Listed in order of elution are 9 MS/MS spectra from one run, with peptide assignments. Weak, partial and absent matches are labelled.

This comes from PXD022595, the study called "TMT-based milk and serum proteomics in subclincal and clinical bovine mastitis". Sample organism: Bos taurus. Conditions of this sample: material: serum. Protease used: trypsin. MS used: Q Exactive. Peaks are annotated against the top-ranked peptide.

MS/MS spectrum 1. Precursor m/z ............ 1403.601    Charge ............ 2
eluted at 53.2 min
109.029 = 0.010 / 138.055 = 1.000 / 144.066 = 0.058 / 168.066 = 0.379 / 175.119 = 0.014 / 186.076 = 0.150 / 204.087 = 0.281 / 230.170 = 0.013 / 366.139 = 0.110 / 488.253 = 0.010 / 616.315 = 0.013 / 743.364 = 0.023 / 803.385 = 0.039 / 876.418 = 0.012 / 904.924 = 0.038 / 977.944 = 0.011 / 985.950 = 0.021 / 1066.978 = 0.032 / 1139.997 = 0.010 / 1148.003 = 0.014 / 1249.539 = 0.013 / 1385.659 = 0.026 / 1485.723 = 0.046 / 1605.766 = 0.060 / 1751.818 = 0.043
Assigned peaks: y1 (175.119); b2 (488.253); b3 (616.315); HexNAc fragment oxonium (138.055); HexNAc fragment oxonium (144.066); HexNAc-2H2O oxonium (168.066); HexNAc-H2O oxonium (186.076); HexNAc oxonium (204.087); HexHexNAc oxonium (366.139); Y1++ (803.385); Y1+Fuc++ (876.418); Y2++ (904.924); Y2+Fuc++ (977.944); Y3++ (985.950); Y4++ (1066.978); Y5++ (1148.003); Y1 (1605.766); Y1+Fuc (1751.818); cleaved tag (230.170)
Candidates:
1) [TMT6plex]-EEQFN[Glycan:HexNAc3Hex4Fuc1]STYR	0.90
Molecular formula: C112[13C]4H181N18[15N]O60 | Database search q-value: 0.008 | Order not shown by the fragments: E1-E2, F4-Y8

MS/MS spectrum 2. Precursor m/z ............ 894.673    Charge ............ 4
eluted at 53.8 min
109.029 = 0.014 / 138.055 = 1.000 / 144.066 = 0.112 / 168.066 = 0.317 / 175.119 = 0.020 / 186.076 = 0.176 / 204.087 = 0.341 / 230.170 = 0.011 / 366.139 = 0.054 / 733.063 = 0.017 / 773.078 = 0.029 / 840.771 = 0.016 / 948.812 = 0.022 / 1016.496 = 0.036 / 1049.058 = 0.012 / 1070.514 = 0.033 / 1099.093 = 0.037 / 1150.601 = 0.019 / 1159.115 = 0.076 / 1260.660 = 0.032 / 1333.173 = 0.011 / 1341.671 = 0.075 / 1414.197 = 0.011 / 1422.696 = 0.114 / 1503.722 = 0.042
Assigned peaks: no ion series assigned
Candidates: unidentified

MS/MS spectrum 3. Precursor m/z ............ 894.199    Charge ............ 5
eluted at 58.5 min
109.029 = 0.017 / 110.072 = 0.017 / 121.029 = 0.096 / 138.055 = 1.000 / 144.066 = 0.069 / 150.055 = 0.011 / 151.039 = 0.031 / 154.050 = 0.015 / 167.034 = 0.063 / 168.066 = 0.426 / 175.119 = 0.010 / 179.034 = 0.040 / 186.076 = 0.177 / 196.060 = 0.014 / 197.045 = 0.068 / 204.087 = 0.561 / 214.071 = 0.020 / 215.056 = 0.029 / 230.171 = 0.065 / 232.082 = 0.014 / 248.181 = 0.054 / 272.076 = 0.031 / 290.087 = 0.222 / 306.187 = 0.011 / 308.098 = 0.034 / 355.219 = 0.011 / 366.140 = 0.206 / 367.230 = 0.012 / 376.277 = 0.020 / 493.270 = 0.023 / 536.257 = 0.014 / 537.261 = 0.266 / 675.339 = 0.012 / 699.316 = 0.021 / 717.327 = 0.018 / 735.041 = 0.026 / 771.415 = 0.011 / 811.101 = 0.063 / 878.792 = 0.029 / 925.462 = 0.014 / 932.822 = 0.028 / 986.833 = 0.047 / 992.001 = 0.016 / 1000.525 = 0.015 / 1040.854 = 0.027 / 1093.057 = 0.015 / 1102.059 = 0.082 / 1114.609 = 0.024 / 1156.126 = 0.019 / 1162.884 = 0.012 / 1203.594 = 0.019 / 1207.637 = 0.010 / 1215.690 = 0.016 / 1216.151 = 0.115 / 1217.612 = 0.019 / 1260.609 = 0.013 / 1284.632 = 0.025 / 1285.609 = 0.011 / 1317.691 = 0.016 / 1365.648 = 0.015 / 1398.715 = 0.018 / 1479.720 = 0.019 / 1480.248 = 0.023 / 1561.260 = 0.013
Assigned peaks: y1 (376.277); b1 (367.230); b6 (925.462); y4-NH3 (675.339); HexNAc fragment oxonium (138.055); HexNAc fragment oxonium (144.066); HexNAc-2H2O oxonium (168.066); HexNAc-H2O oxonium (186.076); HexNAc oxonium (204.087); HexHexNAc oxonium (366.140); Y1+++ (735.041); Y0++ (1000.525); Y1++ (1102.059); Y2++ (1203.594); Y3++ (1284.632); Y4++ (1365.648); H immonium (110.072); cleaved tag (230.171)
Candidates:
1) [TMT6plex]-HTEQAEFHVSDNK[TMT6plex] plus an N-glycan near 2467 Da; its composition is open	0.90

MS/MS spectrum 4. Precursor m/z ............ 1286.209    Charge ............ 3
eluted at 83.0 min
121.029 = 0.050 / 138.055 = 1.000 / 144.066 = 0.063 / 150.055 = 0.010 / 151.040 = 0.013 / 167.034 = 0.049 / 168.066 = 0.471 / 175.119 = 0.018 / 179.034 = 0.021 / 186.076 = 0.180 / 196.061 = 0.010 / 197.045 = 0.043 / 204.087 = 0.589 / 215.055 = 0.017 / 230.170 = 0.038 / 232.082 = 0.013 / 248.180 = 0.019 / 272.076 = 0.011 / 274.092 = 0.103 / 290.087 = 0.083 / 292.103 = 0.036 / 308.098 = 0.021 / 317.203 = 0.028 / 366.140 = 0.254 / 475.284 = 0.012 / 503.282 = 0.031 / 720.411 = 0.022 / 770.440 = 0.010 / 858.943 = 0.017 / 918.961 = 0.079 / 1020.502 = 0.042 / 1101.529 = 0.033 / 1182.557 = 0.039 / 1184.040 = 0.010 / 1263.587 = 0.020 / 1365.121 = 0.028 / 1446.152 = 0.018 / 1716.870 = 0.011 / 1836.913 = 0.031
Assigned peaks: y1 (175.119); b1 (317.203); b2 (503.282); b5 (770.440); b8 (1101.529); a2 (475.284); HexNAc fragment oxonium (138.055); HexNAc fragment oxonium (144.066); HexNAc-2H2O oxonium (168.066); HexNAc-H2O oxonium (186.076); HexNAc oxonium (204.087); NeuAc-H2O oxonium (274.092); NeuGc-H2O oxonium (290.087); NeuAc oxonium (292.103); NeuGc oxonium (308.098); HexHexNAc oxonium (366.140); Y1++ (918.961); Y2++ (1020.502); Y4++ (1182.557); Y5++ (1263.587); Y1 (1836.913); cleaved tag (230.170)
Candidates:
1) [TMT6plex]-SWPAVGN[Glycan:HexNAc4Hex5NeuAc1NeuGc1]C[Carbamidomethyl]SSAIR picked at isotope +2	0.90
Molecular formula: C151[13C]4H249N26[15N]O83S | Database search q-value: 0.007 | Species: Bos taurus | Order not shown by the fragments: P3-V5, G6-C8, S9-I12

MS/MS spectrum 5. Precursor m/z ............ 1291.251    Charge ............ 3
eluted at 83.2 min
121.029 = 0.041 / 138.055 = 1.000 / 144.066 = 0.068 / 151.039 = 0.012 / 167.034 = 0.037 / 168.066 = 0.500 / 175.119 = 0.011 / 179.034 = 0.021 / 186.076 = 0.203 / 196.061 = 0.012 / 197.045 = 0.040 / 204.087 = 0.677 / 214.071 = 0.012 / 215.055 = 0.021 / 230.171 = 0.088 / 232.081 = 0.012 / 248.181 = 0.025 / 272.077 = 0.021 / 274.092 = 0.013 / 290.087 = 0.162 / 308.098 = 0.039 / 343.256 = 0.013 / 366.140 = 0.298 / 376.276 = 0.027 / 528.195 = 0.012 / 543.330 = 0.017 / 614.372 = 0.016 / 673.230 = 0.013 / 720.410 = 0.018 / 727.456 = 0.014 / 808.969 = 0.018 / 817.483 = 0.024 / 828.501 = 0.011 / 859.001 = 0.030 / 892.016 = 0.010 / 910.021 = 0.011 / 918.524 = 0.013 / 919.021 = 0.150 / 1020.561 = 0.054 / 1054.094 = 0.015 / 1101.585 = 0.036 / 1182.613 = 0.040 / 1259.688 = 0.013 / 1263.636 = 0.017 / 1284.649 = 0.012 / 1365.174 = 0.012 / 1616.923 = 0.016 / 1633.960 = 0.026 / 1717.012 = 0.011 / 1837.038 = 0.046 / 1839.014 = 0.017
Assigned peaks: y1 (376.276); b1 (343.256); b3 (543.330); b4 (614.372); b5 (727.456); b6 (828.501); HexNAc fragment oxonium (138.055); HexNAc fragment oxonium (144.066); HexNAc-2H2O oxonium (168.066); HexNAc-H2O oxonium (186.076); HexNAc oxonium (204.087); NeuGc-H2O oxonium (290.087); NeuGc oxonium (308.098); HexHexNAc oxonium (366.140); Hex2HexNAc oxonium (528.195); Y0++ (817.483); Y1++ (919.021); Y2++ (1020.561); Y3++ (1101.585); Y4++ (1182.613); Y5++ (1263.636); Y0 (1633.960); Y1 (1837.038); cleaved tag (230.171)
Candidates:
1) [TMT6plex]-LAEALTTSQN[Glycan:HexNAc4Hex5NeuGc2]K[TMT6plex] picked at isotope +1	0.90
Molecular formula: C149[13C]8H262N22[15N]2O86 | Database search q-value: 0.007 | Species: Bos taurus | Order not shown by the fragments: A2-E3, T7-N10

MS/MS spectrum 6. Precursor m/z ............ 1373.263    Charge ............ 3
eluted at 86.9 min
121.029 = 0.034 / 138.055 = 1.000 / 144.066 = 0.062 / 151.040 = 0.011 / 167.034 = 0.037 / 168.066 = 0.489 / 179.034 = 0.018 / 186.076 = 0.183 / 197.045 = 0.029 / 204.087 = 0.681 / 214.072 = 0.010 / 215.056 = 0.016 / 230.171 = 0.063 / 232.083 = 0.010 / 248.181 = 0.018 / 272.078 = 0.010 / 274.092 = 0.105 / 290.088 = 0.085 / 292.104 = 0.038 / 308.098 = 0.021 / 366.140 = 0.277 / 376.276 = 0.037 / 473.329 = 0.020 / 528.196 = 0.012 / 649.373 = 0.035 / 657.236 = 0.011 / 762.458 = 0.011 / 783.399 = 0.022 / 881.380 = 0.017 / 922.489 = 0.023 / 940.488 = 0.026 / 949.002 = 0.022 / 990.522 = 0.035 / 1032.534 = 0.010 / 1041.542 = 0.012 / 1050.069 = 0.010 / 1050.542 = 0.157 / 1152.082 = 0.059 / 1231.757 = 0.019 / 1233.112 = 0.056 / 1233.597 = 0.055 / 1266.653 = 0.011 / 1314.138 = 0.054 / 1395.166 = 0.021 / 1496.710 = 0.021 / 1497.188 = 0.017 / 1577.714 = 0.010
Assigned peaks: y1 (376.276); y4 (649.373); y5 (762.458); y6 (922.489); HexNAc fragment oxonium (138.055); HexNAc fragment oxonium (144.066); HexNAc-2H2O oxonium (168.066); HexNAc-H2O oxonium (186.076); HexNAc oxonium (204.087); NeuAc-H2O oxonium (274.092); NeuGc-H2O oxonium (290.088); NeuAc oxonium (292.104); NeuGc oxonium (308.098); HexHexNAc oxonium (366.140); Hex2HexNAc oxonium (528.196); HexHexNAcNeuAc oxonium (657.236); Y0++ (949.002); Y1++ (1050.542); Y2++ (1152.082); Y3++ (1233.112); Y4++ (1314.138); Y5++ (1395.166); cleaved tag (230.171)
Candidates:
1) [TMT6plex]-N[Glycan:HexNAc4Hex5NeuAc1NeuGc1]SSLC[Carbamidomethyl]ALC[Carbamidomethyl]IGSEK[TMT6plex]	0.90
Molecular formula: C157[13C]8H275N25[15N]2O88S2 | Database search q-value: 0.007 | Species: Bos taurus | Order not shown by the fragments: N1-L7, G10-E12

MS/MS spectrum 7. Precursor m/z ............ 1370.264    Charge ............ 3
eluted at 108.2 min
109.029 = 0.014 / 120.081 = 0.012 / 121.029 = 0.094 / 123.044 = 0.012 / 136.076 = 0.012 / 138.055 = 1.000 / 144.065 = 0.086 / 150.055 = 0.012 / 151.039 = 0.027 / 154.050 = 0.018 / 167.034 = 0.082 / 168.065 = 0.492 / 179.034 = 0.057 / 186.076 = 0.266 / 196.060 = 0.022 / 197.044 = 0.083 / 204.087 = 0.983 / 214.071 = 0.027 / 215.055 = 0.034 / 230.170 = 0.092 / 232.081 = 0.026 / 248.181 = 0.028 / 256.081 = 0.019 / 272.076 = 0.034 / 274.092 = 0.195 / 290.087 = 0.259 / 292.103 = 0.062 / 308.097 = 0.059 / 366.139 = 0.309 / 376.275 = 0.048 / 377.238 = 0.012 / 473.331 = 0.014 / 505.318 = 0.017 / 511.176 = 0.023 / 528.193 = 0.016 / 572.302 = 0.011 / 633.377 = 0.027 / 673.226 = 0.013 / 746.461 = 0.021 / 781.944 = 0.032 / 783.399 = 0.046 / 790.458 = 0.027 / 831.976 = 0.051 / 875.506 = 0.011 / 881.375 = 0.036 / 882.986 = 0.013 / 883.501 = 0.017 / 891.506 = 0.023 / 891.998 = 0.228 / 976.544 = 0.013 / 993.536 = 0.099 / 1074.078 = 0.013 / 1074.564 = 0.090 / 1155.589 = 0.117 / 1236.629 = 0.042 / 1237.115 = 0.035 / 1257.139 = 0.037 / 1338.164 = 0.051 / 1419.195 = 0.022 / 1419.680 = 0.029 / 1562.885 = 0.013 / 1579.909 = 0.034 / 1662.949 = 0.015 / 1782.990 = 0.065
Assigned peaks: y1 (376.275); y2 (505.318); y3 (633.377); y4 (746.461); y5 (875.506); y6 (976.544); b1 (377.238); HexNAc fragment oxonium (138.055); HexNAc fragment oxonium (144.065); HexNAc-2H2O oxonium (168.065); HexNAc-H2O oxonium (186.076); HexNAc oxonium (204.087); NeuAc-H2O oxonium (274.092); NeuGc-H2O oxonium (290.087); NeuAc oxonium (292.103); NeuGc oxonium (308.097); HexHexNAc oxonium (366.139); Hex2HexNAc oxonium (528.193); Y0++ (790.458); Y1++ (891.998); Y2++ (993.536); Y3++ (1074.564); Y4++ (1155.589); Y0 (1579.909); Y1 (1782.990); F immonium (120.081); cleaved tag (230.170)
Candidates:
1) [TMT6plex]-FN[Glycan:HexNAc4Hex5NeuAc1NeuGc2]LTEIQEK[TMT6plex] picked at isotope +1	0.90
Molecular formula: C161[13C]8H273N21[15N]2O92 | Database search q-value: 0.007 | Order not shown by the fragments: N2-L3

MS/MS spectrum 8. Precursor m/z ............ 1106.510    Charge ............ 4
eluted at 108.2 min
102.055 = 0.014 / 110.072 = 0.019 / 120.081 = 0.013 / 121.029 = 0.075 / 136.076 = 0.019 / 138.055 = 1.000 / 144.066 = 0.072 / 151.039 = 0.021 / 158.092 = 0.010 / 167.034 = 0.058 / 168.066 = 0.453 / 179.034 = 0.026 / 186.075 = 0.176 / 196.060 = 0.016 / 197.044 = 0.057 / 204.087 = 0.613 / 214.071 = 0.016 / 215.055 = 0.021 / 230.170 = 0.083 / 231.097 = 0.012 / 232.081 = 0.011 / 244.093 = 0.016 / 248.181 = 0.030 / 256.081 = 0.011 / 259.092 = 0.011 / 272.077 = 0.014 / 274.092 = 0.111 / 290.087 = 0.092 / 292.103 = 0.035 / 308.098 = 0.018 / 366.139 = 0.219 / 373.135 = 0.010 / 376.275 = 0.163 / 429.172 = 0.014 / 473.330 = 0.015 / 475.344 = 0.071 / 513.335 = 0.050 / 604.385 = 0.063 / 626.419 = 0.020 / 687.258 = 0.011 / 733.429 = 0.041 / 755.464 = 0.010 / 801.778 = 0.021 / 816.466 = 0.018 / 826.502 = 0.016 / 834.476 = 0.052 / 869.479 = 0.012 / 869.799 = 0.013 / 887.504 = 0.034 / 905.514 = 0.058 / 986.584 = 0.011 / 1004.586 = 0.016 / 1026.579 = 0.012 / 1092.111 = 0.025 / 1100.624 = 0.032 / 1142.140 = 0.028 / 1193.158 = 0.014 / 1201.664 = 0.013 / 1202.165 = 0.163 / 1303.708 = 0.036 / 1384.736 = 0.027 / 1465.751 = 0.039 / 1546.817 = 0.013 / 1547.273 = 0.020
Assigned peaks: y1 (376.275); y2 (513.335); y3 (626.419); y4 (755.464); y5 (826.502); y7 (1026.579); HexNAc fragment oxonium (138.055); HexNAc fragment oxonium (144.066); HexNAc-2H2O oxonium (168.066); HexNAc-H2O oxonium (186.075); HexNAc oxonium (204.087); NeuAc-H2O oxonium (274.092); NeuGc-H2O oxonium (290.087); NeuAc oxonium (292.103); NeuGc oxonium (308.098); HexHexNAc oxonium (366.139); Y1+++ (801.778); Y2+++ (869.479); Y0++ (1100.624); Y1++ (1202.165); Y2++ (1303.708); Y3++ (1384.736); Y4++ (1465.751); int TE (231.097); E immonium (102.055); H immonium (110.072); F immonium (120.081); cleaved tag (230.170)
Candidates:
1) [TMT6plex]-GLGFN[Glycan:HexNAc4Hex5NeuAc1NeuGc1]LTELAEAEIHK[TMT6plex] picked at isotope +2	0.90
Molecular formula: C178[13C]8H300N28[15N]2O91 | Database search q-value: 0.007 | Species: Bos taurus | Order not shown by the fragments: G1-L9, A10-E11

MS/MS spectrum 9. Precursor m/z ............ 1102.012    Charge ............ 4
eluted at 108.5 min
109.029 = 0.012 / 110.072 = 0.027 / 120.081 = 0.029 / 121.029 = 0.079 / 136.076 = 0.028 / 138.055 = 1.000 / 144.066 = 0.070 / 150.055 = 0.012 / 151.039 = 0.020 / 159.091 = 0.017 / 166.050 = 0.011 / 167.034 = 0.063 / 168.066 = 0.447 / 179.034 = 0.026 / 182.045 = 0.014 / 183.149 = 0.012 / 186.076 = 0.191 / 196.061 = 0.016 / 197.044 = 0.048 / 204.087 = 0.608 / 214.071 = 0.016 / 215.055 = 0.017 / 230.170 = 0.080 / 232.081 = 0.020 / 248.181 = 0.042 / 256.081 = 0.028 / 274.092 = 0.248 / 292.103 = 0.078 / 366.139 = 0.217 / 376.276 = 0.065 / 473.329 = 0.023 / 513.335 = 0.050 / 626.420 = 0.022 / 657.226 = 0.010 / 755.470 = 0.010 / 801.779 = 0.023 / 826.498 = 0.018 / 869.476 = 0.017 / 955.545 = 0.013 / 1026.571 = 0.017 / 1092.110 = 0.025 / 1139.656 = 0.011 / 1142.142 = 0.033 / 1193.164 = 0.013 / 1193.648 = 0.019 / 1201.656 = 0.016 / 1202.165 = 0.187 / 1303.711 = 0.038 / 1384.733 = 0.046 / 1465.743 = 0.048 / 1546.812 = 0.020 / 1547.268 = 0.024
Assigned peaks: y1 (376.276); y2 (513.335); y3 (626.420); y4 (755.470); y5 (826.498); y6 (955.545); y7 (1026.571); y8 (1139.656); HexNAc fragment oxonium (138.055); HexNAc fragment oxonium (144.066); HexNAc-2H2O oxonium (168.066); HexNAc-H2O oxonium (186.076); HexNAc oxonium (204.087); NeuAc-H2O oxonium (274.092); NeuAc oxonium (292.103); HexHexNAc oxonium (366.139); HexHexNAcNeuAc oxonium (657.226); Y1+++ (801.779); Y2+++ (869.476); Y1++ (1202.165); Y2++ (1303.711); Y3++ (1384.733); Y4++ (1465.743); H immonium (110.072); F immonium (120.081); cleaved tag (230.170)
Candidates:
1) [TMT6plex]-GLGFN[Glycan:HexNAc4Hex5NeuAc2]LTELAEAEIHK[TMT6plex]	0.90
Molecular formula: C178[13C]8H300N28[15N]2O90 | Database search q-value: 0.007 | Species: Bos taurus | Order not shown by the fragments: G1-E8